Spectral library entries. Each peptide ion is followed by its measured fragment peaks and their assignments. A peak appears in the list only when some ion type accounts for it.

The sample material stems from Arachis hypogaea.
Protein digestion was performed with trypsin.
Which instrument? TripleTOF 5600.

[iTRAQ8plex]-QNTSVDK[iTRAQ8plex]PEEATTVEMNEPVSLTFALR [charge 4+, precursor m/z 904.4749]
266.151   20.3 int. PVS-H2O,
271.177   18.3 y2-NH3,
284.161   24.9 int. PVS,
320.162   16.8 int. TFA,
433.265   50.9 b1,
506.310   33.5 y4,
547.307   36.2 b2,
607.360   66.7 y5,
648.365   15.8 b3,
735.387   28.2 b4,
807.464   72.0 y7,
906.546   52.0 y8,
931.468   17.2 b6-H2O,
949.503   59.0 b6,
985.589   20.2 y9-H2O,
1003.582   90.9 y9,
1004.587   100.0 y9 13C,
1055.083   18.0 b14++,
1119.582   26.0 b15++,
1132.658   24.9 y10,
1381.791   18.0 b7,
1992.038   62.2 b13-H2O,
2091.154   33.4 b14-H2O
How sure: very strong, 99%

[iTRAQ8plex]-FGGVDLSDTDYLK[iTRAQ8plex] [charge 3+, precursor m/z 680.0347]
136.074   46.9 immonium Y,
201.121   8.4 int. LS,
305.211   22.2 whole tag,
424.279   4.8 a1,
451.315   80.3 y1,
452.281   34.2 b1,
509.303   12.6 b2,
564.400   22.3 y2,
566.321   32.2 b3,
665.388   22.2 b4,
727.455   12.2 y3,
780.416   100.0 b5,
842.494   6.4 y4,
893.490   14.8 b6,
980.533   6.1 b7,
1095.552   7.7 b8,
1311.653   11.8 b10
How sure: very strong, 99%

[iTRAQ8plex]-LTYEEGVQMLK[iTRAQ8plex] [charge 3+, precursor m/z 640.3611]
102.054   5.3 immonium E,
136.074   23.2 immonium Y,
187.071   3.9 int. EG,
228.134   4.2 int. VQ,
241.081   5.9 int. EE-H2O,
259.092   4.6 int. EE,
265.119   4.1 int. TY,
293.112   4.0 int. YE,
305.211   16.7 whole tag,
316.114   6.6 int. EEG,
390.302   6.3 a1,
418.295   66.9 b1,
451.317   90.8 y1,
501.335   22.1 b2-H2O,
519.342   32.4 b2,
564.401   52.4 y2,
654.417   4.5 a3,
664.398   10.5 b3-H2O,
682.404   22.6 b3,
695.444   38.1 y3,
806.476   15.5 y4-NH3,
811.455   35.5 b4,
823.501   22.6 y4,
940.493   21.2 b5,
979.503   4.2 b6-H2O,
997.511   100.0 b6,
1068.585   4.2 a7,
1096.585   18.5 b7,
1224.642   7.8 b8
How sure: very strong, 99%

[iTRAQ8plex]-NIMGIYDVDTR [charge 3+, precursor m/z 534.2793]
104.052   5.7 immonium M,
112.086   1.7 immonium R-NH3,
136.075   29.7 immonium Y,
143.116   7.3 int. GI-CO,
158.091   6.5 y1-NH3,
171.110   2.1 int. GI,
175.117   10.5 y1,
217.080   2.0 int. DT,
251.100   4.6 int. YD-CO,
259.138   5.6 y2-NH3,
276.166   62.1 y2,
279.098   7.3 int. YD,
305.210   5.7 whole tag,
374.165   3.6 y3-NH3,
391.191   2.9 y3,
391.258   7.4 a1,
419.252   100.0 b1,
490.262   15.2 y4,
504.340   17.7 a2,
514.326   1.4 b2-H2O,
532.337   41.1 b2,
588.273   1.4 y5-NH3,
605.286   12.1 y5,
635.382   2.1 a3,
663.376   6.2 b3,
720.401   21.5 b4,
768.352   18.6 y6,
833.491   1.6 b5,
881.443   1.6 y7,
938.474   11.2 y8,
1069.484   1.4 y9
How sure: very strong, 99%